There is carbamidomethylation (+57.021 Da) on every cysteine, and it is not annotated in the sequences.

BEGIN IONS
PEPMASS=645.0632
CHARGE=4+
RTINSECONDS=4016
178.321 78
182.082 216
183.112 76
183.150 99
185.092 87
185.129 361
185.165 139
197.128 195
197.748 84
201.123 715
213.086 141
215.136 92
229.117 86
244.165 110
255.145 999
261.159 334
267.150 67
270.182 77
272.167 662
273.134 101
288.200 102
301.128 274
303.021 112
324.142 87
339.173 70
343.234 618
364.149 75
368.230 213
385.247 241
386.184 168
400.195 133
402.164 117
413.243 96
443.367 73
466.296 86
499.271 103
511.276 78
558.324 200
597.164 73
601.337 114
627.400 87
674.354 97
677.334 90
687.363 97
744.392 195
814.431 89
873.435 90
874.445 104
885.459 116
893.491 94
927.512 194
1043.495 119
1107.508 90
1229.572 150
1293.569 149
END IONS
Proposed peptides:
  TVALVTDNAVYHWSM(+15.99)EGESQPVK, probability 0.99
Matched intensity: 36%
Cleavages seen: 11 of 22
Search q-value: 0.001
Protein: Clathrin heavy chain 1 (CLTC, Q00610)
Location: 118-140
Peptide ends: one end was not made by the enzyme
Stretches of unproven order: T1-V2, A3-L4, V5-N8, V10-H12, S14-M15, S19-Q20, P21-K23
Annotation:
y3 +PVK: 343.234
y5 +SQ: 558.324
y6 +E: 687.363
y7 +G: 744.392
y8 +E: 873.435
y10 +SM(+15.99): 1107.508
y11 +W: 1293.569
b2 +TV: 201.123
b4 +AL: 385.247
b8: 814.431
b9 +A: 885.459
y10-64: 1043.495
y22-18^2: 1229.572
b2-18: 183.112
b5-18: 466.296
a3: 244.165
int. VYH: 400.195
int. TDNA: 402.164

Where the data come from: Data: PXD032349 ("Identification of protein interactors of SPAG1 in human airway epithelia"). Species: Homo sapiens. Digest: trypsin. Fragmentation: HCD; instrument: Q Exactive HF.